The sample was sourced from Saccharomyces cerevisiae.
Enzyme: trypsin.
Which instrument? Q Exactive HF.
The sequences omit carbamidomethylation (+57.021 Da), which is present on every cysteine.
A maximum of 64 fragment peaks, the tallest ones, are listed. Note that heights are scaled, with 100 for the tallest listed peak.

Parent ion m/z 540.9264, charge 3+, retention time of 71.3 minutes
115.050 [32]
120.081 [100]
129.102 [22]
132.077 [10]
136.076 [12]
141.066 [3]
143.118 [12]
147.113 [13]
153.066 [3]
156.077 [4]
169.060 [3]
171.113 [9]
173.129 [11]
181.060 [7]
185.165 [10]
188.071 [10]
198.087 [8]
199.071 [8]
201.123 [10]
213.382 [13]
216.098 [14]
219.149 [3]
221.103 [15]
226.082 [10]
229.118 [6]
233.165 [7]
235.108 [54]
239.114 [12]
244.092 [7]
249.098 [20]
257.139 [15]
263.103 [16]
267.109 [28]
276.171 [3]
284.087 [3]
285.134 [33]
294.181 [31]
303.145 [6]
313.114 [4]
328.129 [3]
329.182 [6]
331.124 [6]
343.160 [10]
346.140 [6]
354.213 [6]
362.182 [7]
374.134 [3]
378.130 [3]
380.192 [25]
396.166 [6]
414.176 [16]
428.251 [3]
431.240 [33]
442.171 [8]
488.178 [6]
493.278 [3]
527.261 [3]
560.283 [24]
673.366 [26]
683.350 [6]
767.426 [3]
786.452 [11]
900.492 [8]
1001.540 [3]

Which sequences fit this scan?
GGQDFDTNLLEHFK
Conf.: 0.99

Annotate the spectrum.
- b2, 115.050
- immonium F, 120.081
- y1-H2O, 129.102
- y1, 147.113
- b3-NH3, 226.082
- y2-H2O, 276.171
- y2, 294.181
- internal-DTN-H2O, 313.114
- internal-TNL, 329.182
- internal-DTN, 331.124
- internal-LEH-H2O, 362.182
- internal-DFD, 378.130
- internal-LEH, 380.192
- internal-EHF-H2O, 396.166
- internal-EHF, 414.176
- y3, 431.240
- b5-NH3, 488.178
- internal-LLEH, 493.278
- internal-LEHF, 527.261
- y4, 560.283
- y5, 673.366
- y6, 786.452
- y7, 900.492
- y8, 1001.540

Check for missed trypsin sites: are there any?
No missed cleavages.

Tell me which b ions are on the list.
b2.

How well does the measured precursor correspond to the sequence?
Calculation gives m/z 540.9266, hence an error of -0.4 ppm.